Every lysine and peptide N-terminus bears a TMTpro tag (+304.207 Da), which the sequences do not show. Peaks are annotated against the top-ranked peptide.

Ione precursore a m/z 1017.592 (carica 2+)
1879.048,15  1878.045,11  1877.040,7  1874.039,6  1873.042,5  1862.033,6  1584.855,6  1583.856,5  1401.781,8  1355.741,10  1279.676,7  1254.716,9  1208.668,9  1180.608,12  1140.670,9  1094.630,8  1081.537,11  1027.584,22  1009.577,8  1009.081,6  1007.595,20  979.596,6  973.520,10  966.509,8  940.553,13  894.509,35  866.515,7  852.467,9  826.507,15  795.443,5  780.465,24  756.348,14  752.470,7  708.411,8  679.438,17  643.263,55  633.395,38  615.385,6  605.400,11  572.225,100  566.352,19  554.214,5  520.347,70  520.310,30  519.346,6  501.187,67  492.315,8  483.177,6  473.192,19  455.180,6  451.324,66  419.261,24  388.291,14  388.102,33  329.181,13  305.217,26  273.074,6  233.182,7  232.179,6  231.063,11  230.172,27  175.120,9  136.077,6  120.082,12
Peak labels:
451.324 → y1
633.395 → b3
894.509 → b5
520.310 → b2
305.217 → cleaved tag
419.261 → b1
780.465 → b4
1027.584 → y6
1007.595 → b6
566.352 → y2
679.438 → y3
826.507 → y4
940.553 → y5
120.082 → imm F
605.400 → a3
1355.741 → b9
1254.716 → y8
1208.668 → b8
1140.670 → y7
1094.630 → b7
1009.577 → y6-H2O
492.315 → a2
1401.781 → y9
752.470 → a4
866.515 → a5
1584.855 → b11 isotope
615.385 → b3-H2O
1009.081 → precursor-NH3²⁺
979.596 → a6
1583.856 → b11
Likeliest peptide: NTLFNLSNFLDK - 99%
Modified residues: only the fixed ones
Monoisotopic mass: 2033.1443 Da
Matched intensity: 45%
Bond coverage: 11 of 11
Observed mass: 2033.169 Da

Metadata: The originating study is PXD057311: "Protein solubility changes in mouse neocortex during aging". The sample comes from Mus musculus. Protease: trypsin. The measurements used Orbitrap Exploris 480 as the mass spectrometer and HCD for fragmentation.